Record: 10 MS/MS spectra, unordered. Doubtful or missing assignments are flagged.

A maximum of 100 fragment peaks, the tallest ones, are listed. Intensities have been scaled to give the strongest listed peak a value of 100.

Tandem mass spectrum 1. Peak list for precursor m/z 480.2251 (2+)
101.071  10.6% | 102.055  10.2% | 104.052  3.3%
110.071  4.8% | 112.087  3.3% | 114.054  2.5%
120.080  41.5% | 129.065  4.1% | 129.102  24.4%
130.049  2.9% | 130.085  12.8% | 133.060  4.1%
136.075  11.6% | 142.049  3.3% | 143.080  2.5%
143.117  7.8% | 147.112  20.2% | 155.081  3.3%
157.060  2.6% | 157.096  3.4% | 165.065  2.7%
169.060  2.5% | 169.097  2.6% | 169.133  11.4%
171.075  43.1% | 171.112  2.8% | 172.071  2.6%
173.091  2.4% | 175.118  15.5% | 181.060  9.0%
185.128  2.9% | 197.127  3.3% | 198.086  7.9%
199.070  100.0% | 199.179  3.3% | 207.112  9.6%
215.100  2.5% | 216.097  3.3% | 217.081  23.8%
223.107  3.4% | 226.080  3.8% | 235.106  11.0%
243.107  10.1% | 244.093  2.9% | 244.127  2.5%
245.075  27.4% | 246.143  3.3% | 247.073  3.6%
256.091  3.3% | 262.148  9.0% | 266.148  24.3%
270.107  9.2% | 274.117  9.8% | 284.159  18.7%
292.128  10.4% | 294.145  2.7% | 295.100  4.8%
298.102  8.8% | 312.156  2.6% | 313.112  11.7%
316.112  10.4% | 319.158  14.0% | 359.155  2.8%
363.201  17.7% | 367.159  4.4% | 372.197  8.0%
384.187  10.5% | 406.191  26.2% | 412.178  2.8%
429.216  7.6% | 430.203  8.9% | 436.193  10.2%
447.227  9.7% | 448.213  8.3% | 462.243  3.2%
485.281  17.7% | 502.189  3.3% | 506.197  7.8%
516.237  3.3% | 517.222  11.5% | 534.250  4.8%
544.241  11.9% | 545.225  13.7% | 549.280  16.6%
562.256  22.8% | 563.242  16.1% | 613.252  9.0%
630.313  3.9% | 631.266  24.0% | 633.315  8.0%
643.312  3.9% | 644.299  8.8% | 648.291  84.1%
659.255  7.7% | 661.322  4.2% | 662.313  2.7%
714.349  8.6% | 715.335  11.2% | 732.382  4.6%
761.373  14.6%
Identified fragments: 101.071 (immonium Q) | 114.054 (a1) | 129.102 (y1-H2O) | 130.085 (y1-NH3) | 142.049 (b1) | 147.112 (y1) | 171.075 (a2) | 181.060 (b2-H2O) | 199.070 (b2) | 244.127 (y2-H2O) | 284.159 (a3) | 294.145 (b3-H2O) | 312.156 (b3) | 319.158 (y3) | 406.191 (y4) | 516.237 (y5-H2O) | 517.222 (y5-NH3) | 534.250 (y5) | 631.266 (y6-NH3) | 648.291 (y6) | 761.373 (y7)
Hits:
* [+26.0157]-DGINQSGDK [leaning, 80%]

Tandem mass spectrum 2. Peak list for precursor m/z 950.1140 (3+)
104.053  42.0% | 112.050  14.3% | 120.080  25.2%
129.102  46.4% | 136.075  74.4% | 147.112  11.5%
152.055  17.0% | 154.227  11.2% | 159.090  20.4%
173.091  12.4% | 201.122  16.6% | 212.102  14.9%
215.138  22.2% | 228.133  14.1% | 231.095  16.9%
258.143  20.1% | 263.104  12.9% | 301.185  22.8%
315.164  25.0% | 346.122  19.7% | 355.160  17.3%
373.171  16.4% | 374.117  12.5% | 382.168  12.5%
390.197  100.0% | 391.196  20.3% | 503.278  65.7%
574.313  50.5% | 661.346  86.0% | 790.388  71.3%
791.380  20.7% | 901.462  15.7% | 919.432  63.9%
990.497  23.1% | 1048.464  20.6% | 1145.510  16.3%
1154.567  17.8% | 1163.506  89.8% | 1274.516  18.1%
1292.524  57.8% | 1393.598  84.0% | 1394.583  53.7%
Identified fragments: 104.053 (immonium M) | 129.102 (y1-H2O) | 136.075 (immonium Y) | 147.112 (y1) | 173.091 (b2) | 201.122 (internal-SL) | 212.102 (b3-H2O) | 215.138 (internal-LT) | 228.133 (internal-LN) | 231.095 (internal-TE) | 258.143 (y2-H2O) | 315.164 (internal-SLN) | 346.122 (internal-TED) | 373.171 (y3-NH3) | 374.117 (internal-EDE) | 390.197 (y3) | 391.196 (internal-LNY) | 503.278 (y4) | 574.313 (y5) | 661.346 (y6) | 790.388 (y7) | 901.462 (b9-H2O) | 919.432 (y8) | 1048.464 (y9) | 1145.510 (y10-H2O) | 1163.506 (y10) | 1274.516 (y11-H2O) | 1292.524 (y11) | 1393.598 (y12)
Hits:
* ATGVSLNYIAYGMLTEDEEESALNEK via the M+1 peak [leaning, 80%]
* ATGVSLN[+0.9840]YIAYGMLTEDEEESALNEK [doubtful, 5%]
The 1 Da shift has two readings: isotope or deamidation.

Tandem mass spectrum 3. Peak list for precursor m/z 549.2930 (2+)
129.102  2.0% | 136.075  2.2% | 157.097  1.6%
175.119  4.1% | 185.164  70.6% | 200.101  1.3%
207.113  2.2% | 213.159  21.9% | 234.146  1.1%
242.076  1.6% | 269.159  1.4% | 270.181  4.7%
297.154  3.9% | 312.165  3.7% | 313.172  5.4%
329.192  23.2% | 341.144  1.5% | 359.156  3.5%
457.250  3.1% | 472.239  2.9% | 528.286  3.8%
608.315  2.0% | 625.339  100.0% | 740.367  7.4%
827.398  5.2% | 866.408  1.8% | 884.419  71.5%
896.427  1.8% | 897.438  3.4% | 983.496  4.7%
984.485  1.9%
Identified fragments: 129.102 (internal-VG-CO) | 157.097 (internal-VG) | 175.119 (y1) | 185.164 (a2) | 200.101 (internal-AQ) | 213.159 (b2) | 270.181 (b3) | 297.154 (internal-PAQ) | 312.165 (y3-NH3) | 313.172 (y6²⁺) | 329.192 (y3) | 359.156 (internal-VGSD) | 457.250 (y4) | 472.239 (b5) | 528.286 (y5) | 608.315 (y6-NH3) | 625.339 (y6) | 740.367 (y7) | 827.398 (y8) | 866.408 (y9-H2O) | 884.419 (y9) | 983.496 (y10)
Hits:
* LVGSDPAQPGR via the M+1 peak [confident, 99%]
Formula: C46H77N15O16 | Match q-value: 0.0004 | Protein: Ribosomal RNA small subunit methyltransferase B (rsmB, Q9KVU5) | Order not fixed by the main ion series: P9-G10

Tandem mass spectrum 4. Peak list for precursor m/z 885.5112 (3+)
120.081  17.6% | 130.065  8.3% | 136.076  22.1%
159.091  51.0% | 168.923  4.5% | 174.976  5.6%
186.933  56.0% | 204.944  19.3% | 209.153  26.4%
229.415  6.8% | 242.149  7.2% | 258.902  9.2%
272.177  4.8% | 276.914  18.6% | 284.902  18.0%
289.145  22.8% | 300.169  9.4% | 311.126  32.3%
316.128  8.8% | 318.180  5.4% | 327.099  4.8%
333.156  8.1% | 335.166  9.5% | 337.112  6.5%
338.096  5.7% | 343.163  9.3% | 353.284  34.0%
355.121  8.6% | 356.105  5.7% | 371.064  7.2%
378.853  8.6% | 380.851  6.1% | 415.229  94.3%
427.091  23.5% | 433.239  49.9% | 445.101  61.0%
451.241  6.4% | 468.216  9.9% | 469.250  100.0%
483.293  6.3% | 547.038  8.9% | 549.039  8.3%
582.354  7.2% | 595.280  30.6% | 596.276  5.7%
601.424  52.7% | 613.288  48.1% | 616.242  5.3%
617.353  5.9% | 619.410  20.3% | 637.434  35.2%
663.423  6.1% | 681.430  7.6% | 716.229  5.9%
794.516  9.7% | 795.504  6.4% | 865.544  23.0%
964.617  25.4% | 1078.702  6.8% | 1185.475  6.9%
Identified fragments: 120.081 (immonium F) | 136.076 (immonium Y) | 159.091 (immonium W) | 242.149 (b3) | 333.156 (y3) | 483.293 (b5) | 582.354 (b6) | 663.423 (b7-H2O) | 681.430 (b7) | 794.516 (b8) | 865.544 (b9) | 964.617 (b10)
Hits:
* AGLQLVVIAVLLGYFFSGLFVLWGA via the M+1 peak [fairly confident, 90%]
Formula: C134H201N27O29 | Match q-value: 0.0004 | Protein: Succinate dehydrogenase hydrophobic membrane anchor subunit (VC_2090, Q9KQB0) | Order not fixed by the main ion series: A1-L3, Q4-L5, L11-L22, W23-A25

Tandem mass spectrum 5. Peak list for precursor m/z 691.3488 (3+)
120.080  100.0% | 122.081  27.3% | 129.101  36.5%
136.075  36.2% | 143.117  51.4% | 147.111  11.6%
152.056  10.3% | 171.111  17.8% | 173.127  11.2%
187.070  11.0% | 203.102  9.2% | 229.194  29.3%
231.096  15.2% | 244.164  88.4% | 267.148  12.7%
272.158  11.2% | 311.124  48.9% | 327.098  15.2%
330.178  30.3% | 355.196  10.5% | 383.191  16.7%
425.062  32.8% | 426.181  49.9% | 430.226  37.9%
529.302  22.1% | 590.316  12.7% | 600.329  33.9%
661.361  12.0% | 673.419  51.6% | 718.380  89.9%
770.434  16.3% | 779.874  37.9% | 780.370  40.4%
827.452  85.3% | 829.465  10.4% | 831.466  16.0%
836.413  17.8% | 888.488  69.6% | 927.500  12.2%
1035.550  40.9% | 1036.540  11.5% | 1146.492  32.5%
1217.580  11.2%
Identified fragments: 120.080 (immonium F) | 129.101 (y1-H2O) | 136.075 (immonium Y) | 143.117 (a2) | 147.111 (y1) | 171.111 (b2) | 187.070 (internal-GE) | 203.102 (internal-TE-CO) | 231.096 (internal-TE) | 244.164 (y2) | 272.158 (b3) | 355.196 (y3-H2O) | 383.191 (b4-H2O) | 430.226 (y4) | 600.329 (y6) | 718.380 (b7) | 770.434 (y8) | 779.874 (y16²⁺) | 780.370 (y16²⁺ isotope) | 827.452 (y9) | 836.413 (y17²⁺) | 1146.492 (b11)
Hits:
* GLTEIGFDGYAVGGLAVGEPK, carrying a sodium ion in place of a proton (+21.982 Da) at an undetermined site [fairly confident, 90%]
Protein: Queuine tRNA-ribosyltransferase (tgt, Q9KTY9)

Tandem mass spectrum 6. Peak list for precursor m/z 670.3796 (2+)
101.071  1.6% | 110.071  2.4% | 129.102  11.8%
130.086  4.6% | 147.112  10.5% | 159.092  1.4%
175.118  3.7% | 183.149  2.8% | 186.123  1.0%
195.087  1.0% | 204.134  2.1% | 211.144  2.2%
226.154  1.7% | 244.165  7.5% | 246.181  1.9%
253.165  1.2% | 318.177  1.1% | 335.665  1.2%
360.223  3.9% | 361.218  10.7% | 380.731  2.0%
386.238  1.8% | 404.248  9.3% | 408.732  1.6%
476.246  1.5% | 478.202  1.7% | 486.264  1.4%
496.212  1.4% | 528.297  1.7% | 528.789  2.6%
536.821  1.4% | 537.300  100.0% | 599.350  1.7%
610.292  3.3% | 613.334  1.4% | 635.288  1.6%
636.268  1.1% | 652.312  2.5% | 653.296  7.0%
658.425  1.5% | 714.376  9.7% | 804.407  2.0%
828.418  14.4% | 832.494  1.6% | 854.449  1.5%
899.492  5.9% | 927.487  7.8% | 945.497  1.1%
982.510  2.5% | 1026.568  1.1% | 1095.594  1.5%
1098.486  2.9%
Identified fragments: 101.071 (immonium Q) | 110.071 (immonium H) | 129.102 (y1-H2O) | 130.086 (y1-NH3) | 147.112 (y1) | 226.154 (y2-H2O) | 244.165 (y2) | 613.334 (y11²⁺) | 832.494 (y7) | 854.449 (b8) | 982.510 (b9) | 1026.568 (y9) | 1095.594 (b10)
Hits:
* LAQGHTFVQLPK via the M+1 peak [fairly confident, 90%]
Formula: C62H99N17O16 | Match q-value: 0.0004 | Protein: ATP-dependent RNA helicase DeaD (deaD, Q9KLE2) | Order not fixed by the main ion series: A2-Q3, G4-H5, T6-V8

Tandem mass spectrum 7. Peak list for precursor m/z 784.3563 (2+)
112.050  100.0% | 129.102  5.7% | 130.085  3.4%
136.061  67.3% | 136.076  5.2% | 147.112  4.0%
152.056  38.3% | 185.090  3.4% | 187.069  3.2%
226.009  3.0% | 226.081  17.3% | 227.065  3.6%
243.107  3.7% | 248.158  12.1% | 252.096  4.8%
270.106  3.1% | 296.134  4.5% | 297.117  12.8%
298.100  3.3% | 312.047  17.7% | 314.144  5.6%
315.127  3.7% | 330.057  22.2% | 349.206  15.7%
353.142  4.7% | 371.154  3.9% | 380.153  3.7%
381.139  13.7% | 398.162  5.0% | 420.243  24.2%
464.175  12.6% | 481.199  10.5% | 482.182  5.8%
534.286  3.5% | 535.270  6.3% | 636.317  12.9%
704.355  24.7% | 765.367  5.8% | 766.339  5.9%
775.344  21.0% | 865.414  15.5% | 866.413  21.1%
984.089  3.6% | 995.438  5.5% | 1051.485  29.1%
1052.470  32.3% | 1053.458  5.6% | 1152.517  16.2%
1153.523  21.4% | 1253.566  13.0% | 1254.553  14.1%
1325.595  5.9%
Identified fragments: 129.102 (y1-H2O) | 130.085 (y1-NH3) | 147.112 (y1) | 226.081 (b2-NH3) | 243.107 (b2) | 248.158 (y2) | 296.134 (b3-H2O) | 297.117 (b3-NH3) | 314.144 (b3) | 349.206 (y3) | 398.162 (b4-NH3) | 420.243 (y4) | 535.270 (y5) | 636.317 (y6) | 765.367 (y7) | 775.344 (precursor-H2O²⁺) | 866.413 (y8) | 995.438 (y9) | 1052.470 (y10) | 1153.523 (y11) | 1254.553 (y12) | 1325.595 (y13)
Hits:
* QNATTGETETN[+0.9840]ATTK [confident, 98%]
Formula: C61H102N18O30 | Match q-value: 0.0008 | Protein: Lipoprotein, putative (VC_1195, Q9KSR1) | Order not fixed by the main ion series: Q1-N2

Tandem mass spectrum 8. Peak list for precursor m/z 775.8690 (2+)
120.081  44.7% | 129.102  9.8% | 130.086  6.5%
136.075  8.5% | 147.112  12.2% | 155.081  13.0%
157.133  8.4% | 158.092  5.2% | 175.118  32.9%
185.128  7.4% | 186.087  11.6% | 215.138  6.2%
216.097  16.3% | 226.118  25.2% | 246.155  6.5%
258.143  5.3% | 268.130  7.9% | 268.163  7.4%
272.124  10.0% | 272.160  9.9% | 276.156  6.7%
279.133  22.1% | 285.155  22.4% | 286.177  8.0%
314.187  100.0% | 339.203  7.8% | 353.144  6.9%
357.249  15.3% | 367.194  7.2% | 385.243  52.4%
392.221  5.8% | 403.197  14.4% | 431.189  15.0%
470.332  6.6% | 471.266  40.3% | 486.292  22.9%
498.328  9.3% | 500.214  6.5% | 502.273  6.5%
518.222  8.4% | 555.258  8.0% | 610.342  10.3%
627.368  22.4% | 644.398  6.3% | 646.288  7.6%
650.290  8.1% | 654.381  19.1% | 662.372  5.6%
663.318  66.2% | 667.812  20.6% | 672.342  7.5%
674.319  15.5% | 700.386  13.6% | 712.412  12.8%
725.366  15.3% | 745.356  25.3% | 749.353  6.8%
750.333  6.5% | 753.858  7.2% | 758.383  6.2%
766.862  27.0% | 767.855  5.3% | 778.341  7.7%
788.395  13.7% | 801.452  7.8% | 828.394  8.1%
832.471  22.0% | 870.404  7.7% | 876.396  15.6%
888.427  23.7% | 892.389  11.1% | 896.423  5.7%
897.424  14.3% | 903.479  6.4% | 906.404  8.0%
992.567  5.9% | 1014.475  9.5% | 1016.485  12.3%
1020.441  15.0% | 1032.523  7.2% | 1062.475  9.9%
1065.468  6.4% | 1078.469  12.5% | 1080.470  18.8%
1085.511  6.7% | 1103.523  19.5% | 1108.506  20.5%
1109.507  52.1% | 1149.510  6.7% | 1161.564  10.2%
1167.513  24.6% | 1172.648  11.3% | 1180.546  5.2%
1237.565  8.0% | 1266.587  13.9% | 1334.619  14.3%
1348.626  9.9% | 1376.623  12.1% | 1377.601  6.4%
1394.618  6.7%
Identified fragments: 120.081 (immonium F) | 136.075 (immonium Y) | 158.092 (y1-NH3) | 175.118 (y1) | 246.155 (y2) | 403.197 (a4) | 431.189 (b4) | 471.266 (y4) | 500.214 (b5-H2O) | 518.222 (b5) | 610.342 (y5-NH3) | 627.368 (y5) | 646.288 (b6) | 725.366 (y6-NH3) | 766.862 (precursor-H2O²⁺) | 888.427 (y7-NH3) | 1016.485 (y8-NH3) | 1062.475 (b9-H2O) | 1080.470 (b9) | 1103.523 (y9-NH3) | 1348.626 (a12) | 1376.623 (b12)
Hits:
* Q[-17.0265]TAFSQYDRPQAR [leaning, 70%]

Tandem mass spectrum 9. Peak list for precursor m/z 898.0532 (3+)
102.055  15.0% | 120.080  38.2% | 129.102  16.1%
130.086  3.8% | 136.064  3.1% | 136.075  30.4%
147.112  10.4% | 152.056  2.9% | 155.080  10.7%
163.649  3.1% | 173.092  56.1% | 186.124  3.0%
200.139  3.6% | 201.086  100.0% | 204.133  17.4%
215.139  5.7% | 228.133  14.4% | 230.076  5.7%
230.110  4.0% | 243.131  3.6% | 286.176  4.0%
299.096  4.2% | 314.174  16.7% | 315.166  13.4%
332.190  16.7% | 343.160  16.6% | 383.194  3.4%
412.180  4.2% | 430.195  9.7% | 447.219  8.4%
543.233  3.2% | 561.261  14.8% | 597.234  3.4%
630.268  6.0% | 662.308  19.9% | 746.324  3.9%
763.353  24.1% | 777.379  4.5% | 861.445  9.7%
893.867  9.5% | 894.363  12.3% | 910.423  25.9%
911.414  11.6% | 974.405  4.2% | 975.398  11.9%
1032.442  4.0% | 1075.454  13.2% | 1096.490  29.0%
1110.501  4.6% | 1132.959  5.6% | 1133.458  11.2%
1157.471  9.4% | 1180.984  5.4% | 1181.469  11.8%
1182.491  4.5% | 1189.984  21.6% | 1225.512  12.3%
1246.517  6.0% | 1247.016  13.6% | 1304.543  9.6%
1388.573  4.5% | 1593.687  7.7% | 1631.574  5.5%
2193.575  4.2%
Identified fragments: no assignments
Hits: no reliable match

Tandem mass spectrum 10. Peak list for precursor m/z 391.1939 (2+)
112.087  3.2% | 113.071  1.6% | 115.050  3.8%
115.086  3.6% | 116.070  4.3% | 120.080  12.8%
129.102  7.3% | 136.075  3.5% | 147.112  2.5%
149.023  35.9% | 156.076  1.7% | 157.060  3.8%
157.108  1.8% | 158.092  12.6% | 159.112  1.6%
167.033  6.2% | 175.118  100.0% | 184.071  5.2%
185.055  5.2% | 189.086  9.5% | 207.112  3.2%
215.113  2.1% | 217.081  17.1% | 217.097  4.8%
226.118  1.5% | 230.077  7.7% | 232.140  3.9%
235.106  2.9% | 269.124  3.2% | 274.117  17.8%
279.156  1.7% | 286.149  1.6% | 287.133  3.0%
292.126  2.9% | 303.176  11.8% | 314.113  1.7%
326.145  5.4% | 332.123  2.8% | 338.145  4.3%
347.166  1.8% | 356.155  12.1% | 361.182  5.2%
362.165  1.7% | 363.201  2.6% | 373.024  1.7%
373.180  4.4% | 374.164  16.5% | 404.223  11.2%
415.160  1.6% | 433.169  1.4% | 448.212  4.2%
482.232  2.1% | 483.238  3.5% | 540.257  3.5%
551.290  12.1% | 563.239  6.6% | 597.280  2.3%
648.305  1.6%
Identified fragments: 112.087 (immonium R-NH3) | 120.080 (immonium F) | 157.108 (y1-H2O) | 158.092 (y1-NH3) | 175.118 (y1) | 215.113 (y2-NH3) | 230.077 (b2) | 232.140 (y2) | 286.149 (y3-NH3) | 303.176 (y3) | 404.223 (y4) | 551.290 (y5) | 648.305 (y6-H2O)
Hits:
* NN[+0.9840]FTAGR via the M+1 peak [doubtful, 35%]
* NNFTAGR via the M+2 peak [doubtful, 30%]
* N[+0.9840]NFTAGR via the M+1 peak [doubtful, 25%]
The 1 Da shift has two readings: isotope or deamidation.
Protein: CTP synthase (pyrG, Q9KPC4)

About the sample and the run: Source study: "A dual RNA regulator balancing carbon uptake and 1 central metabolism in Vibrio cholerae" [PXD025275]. In terms of species, the sample is from Vibrio cholerae O1 biovar El Tor str. N16961. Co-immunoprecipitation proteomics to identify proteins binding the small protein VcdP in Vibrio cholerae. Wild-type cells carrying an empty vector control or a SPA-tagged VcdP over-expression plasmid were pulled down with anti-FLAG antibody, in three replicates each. Anti-FLAG co-immunoprecipitation from mid-log LB cultures; SP3 cleanup, reduction, alkylation, trypsin digestion; nanoLC on Acclaim PepMap C18 (50 cm) coupled to Q Exactive Plus; Proteome Discoverer SequestHT search. Conditions of this sample: material: cell lysate immunoprecipitate; genotype: wild type with SPA-tagged vcdP over-expression plasmid; treatment: anti-FLAG pull-down; medium: LB; time: mid-log phase. Digestion: trypsin. Instrument: Q Exactive Plus (fragmentation by HCD).